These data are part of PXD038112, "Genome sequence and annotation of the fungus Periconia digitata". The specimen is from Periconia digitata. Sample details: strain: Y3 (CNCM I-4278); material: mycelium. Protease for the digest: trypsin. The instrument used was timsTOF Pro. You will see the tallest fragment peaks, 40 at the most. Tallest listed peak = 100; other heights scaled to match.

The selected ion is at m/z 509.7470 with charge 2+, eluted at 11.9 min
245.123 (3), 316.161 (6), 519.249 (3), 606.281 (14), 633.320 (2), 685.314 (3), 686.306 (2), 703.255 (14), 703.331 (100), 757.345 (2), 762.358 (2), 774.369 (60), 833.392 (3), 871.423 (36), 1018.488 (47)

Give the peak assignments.
519.25 (y4) | 606.28 (y5) | 703.33 (y6) | 774.37 (y7) | 871.42 (y8) | 316.16 (b3) | 686.31 (y6-NH3) | 757.35 (y7-NH3) | 1018.49 (parent)

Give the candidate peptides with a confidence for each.
- FPAPSTENR | very high, 99%